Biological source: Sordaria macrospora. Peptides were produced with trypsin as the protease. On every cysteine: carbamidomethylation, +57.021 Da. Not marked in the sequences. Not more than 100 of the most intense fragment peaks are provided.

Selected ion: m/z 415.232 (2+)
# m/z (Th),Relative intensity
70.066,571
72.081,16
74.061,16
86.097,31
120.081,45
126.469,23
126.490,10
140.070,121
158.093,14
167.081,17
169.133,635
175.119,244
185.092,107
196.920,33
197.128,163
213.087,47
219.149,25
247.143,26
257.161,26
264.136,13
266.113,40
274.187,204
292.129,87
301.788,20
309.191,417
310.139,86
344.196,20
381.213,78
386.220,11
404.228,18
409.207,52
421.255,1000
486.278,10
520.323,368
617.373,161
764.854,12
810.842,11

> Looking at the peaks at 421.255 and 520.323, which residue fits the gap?
The interval measures 99.068 and matches valine (V), residue mass 99.068.

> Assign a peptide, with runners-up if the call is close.
  [Gln->pyro-Glu]-QTPVFVR (0.99)

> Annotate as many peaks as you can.
y3: 421.255
int PV-CO: 169.133
imm. P: 70.066
y5++: 309.191
y4: 520.323
y1: 175.119
y2: 274.187
int PV: 197.128
y5: 617.373
a2: 185.092
b3-H2O: 292.129
b3: 310.139
a4: 381.213
b4: 409.207
b2: 213.087
imm. F: 120.081
y2-NH3: 257.161
int VF: 247.143
int VF-CO: 219.149
int PVF: 344.196
y3-NH3: 404.228
imm. V: 72.081
imm. T: 74.061
y1-NH3: 158.093

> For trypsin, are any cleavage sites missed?
No, none.

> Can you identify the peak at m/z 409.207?
The peak at m/z 409.207 belongs to b4, i.e. the first 4 residues (QTPV), charge 1+.

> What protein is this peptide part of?
Catalase (SMACR_06468, A0A8S8ZN54), residues 133 to 139.